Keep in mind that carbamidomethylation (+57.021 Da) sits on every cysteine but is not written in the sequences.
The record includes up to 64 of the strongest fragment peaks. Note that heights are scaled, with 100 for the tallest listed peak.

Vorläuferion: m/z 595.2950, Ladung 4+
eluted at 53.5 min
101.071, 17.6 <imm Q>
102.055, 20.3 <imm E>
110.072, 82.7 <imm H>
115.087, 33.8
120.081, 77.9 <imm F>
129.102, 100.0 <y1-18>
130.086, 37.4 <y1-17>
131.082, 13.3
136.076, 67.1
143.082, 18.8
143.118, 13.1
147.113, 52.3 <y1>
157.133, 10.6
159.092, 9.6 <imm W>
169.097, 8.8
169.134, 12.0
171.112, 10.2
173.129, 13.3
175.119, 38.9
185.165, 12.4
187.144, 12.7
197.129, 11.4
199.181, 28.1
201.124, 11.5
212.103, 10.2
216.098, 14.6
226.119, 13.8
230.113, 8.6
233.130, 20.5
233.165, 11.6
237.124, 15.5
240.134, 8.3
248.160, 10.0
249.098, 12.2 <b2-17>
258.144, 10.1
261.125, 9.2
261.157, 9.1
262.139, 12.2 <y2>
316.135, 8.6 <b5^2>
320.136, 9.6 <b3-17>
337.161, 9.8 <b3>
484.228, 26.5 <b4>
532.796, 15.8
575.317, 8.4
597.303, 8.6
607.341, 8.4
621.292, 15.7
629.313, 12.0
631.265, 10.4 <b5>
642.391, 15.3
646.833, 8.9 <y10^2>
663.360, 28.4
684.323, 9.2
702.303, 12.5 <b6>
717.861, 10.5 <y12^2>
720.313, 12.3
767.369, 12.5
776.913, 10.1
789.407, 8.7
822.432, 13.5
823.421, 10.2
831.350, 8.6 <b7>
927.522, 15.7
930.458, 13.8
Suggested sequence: HQAFM[+15.9949]AELAANKDW[+31.9898]LDKVDK
Estimated probability: 35%
Precursor neutral mass: 2377.151 Da

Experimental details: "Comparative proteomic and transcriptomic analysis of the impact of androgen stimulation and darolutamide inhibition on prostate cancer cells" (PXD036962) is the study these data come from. Sampled organism(s): Homo sapiens. VCaP cells lysed in 5% SDS, trypsin digestion (S-trap), high-pH reverse phase fractionation into 6 fractions, 2 h nanoLC-MS/MS on Q Exactive Plus, label-free quantification with MaxQuant. Conditions of this sample: strain: VCaP; material: prostate cancer cell line. Digestion enzyme: trypsin. The measurements used Q Exactive Plus as the mass spectrometer and HCD for fragmentation.